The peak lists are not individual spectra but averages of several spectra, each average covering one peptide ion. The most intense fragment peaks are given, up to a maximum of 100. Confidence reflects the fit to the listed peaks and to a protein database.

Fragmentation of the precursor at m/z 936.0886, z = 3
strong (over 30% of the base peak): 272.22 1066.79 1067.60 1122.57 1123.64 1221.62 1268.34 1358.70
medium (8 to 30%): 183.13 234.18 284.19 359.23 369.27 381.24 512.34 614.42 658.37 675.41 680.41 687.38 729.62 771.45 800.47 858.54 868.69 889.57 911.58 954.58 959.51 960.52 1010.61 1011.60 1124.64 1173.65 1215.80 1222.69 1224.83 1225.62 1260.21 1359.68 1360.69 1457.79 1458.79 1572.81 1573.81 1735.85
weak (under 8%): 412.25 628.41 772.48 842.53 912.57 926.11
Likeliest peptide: SAISSDNPADLYDVHVYTSSGDMFSK (confidence 0.99)
PTMs: none; Intensity explained: 66%; Stretches of unproven order: S1-I3, S5-N7, P8-L11, S20-D22, S25-K26
Ions assigned: 1066.79: y_19^2+, 1122.57: y_10, 1268.34: y_23^2+, 1358.70: y_12, 272.22: b_3, 1221.62: y_11, 1359.68: y_12 13C, 959.51: y_9, 512.34: y_4, 1224.83: y_22^2+, 675.41: b_7, 858.54: y_8, 234.18: y_2, 868.69: y_15^2+, 1457.79: y_13, 1222.69: y_11 13C, 381.24: y_3, 359.23: b_4, 1572.81: y_14, 1573.81: y_14 13C, 729.62: y_13^2+, 771.45: y_7, 960.52: y_9 13C, 1735.85: y_15, 1458.79: y_13 13C, 1215.80: y_22-H2O^2+, 658.37: b_7-NH3

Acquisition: Taxon: Zea mays. Note that fragmentation was by HCD. Low-resolution MS/MS; allow 0.5 m/z on fragment masses.